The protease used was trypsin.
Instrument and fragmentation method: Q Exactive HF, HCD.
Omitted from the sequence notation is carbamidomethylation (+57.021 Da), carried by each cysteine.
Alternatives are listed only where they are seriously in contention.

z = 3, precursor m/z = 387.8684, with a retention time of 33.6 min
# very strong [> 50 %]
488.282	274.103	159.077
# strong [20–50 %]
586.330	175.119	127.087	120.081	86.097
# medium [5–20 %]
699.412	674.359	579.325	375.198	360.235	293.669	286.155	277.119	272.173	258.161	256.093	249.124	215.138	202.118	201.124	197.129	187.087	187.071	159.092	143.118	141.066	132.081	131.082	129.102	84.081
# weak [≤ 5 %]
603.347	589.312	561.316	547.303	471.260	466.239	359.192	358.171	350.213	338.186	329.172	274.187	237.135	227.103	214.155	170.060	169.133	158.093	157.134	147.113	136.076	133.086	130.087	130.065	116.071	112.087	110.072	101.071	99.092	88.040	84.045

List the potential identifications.
DAFELPEGKR 99%

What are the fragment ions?
159.077	a2
175.119	y1
86.097	immonium L/I
120.081	immonium F
586.330	y5
293.669	y5++
360.235	y3
84.081	immonium K-NH3
699.412	y6
187.071	b2
158.093	y1-NH3
84.045	immonium E-H2O
88.040	a1
112.087	immonium R-NH3
350.213	y6++

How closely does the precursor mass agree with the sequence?
The calculated m/z is 387.8681, so the error is +0.7 ppm.

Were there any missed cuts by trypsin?
Missed sites: 1, after K9.

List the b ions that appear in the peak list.
b2.

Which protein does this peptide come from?
fumarylacetoacetase (fahA, A0ABY6I9W1), residues 363 to 372.